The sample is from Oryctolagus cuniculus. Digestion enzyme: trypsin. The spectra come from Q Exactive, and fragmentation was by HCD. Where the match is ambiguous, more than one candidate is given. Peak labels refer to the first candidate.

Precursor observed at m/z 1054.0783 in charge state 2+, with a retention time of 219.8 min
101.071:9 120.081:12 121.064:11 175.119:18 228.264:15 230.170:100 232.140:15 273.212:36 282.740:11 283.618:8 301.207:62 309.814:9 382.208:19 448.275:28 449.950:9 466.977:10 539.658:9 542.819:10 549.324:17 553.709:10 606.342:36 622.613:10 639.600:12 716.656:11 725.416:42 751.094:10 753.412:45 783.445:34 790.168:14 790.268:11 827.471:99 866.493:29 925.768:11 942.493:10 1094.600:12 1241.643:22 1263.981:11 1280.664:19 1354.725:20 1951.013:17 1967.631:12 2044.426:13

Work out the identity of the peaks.
175.119: y1 +R
232.140: y2 +G
827.471: y8
942.493: y9 +D
1241.643: y12 +VEA
1354.725: y13 +I
301.207: b1 +[+229.1629]-A
448.275: b2 +F
549.324: b3 +T
606.342: b4 +G
753.412: b5 +F
866.493: b6 +I
1094.600: b8 +VE
1280.664: b10 +AD
273.212: a1
725.416: a5
382.208: internal-PGVQ
101.071: immonium Q
120.081: immonium F
230.170: tag ion

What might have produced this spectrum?
[+229.1629]-AFTGFIVEADTPGVQIGR, 99%

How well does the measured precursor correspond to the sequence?
That is an error of +5.1 ppm, since the calculated m/z is 1054.0729.

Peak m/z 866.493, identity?
m/z 866.493 is labelled b6, which refers to the first 6 residues (AFTGFI), charge 1+.

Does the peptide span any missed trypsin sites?
None were missed.

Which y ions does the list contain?
y1, y2, y8, y9, y12 and y13.